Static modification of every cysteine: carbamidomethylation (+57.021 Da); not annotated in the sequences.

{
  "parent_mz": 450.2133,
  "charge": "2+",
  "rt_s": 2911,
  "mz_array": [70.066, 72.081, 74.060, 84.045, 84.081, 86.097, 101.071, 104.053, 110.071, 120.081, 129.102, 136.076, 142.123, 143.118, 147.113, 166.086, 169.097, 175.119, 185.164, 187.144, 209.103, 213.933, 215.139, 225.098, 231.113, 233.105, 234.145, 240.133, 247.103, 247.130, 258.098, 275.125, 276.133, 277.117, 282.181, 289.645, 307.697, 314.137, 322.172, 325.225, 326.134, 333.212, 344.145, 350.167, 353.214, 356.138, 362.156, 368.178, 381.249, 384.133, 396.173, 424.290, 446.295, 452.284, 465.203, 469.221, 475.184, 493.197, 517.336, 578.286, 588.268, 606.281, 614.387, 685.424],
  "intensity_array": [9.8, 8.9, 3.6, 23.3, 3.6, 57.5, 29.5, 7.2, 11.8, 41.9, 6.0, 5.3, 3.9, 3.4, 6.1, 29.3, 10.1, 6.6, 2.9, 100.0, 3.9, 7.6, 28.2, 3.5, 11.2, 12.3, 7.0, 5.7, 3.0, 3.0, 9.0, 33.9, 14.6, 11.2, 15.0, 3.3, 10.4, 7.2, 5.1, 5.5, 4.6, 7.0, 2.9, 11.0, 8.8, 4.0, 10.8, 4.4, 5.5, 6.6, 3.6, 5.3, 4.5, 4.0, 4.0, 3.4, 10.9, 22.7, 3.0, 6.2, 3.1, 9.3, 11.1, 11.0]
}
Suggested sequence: HHSMLQF
P(correct): 95%
Elemental formula: C40H58N12O10S; Calculated monoisotopic mass: 898.4120 Da; Mass error: +0.1 ppm; From protein: Retinal-specific phospholipid-transporting ATPase ABCA4 (Abca4, O35600); Location: 2201-2207; Precursor neutral mass: 898.412 Da; Specificity: one end was not made by the enzyme; Order not fixed by the main ion series: none
Assignments: imm. L/I (86.097) | imm. F (120.081) | b2 (275.125) | imm. Q (101.071) | y1 (166.086) | imm. Q-NH3 (84.045) | b4 (493.197) | y2-H2O (276.133) | imm. H (110.071) | y2-NH3 (277.117) | b4-H2O (475.184) | b3 (362.156) | b5 (606.281) | imm. M (104.053) | a5 (578.286) | a4 (465.203) | HSM internal (356.138) | HSML internal (469.221) | b5-H2O (588.268) | b4++ (247.103) | a2 (247.130) | b3-H2O (344.145)

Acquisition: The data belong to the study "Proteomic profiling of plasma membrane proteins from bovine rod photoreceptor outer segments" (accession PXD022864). The study covers Bos taurus and Mus musculus. The enzyme used for digestion was trypsin. Mass spectrometer: Q Exactive HF. Fragmentation method: HCD.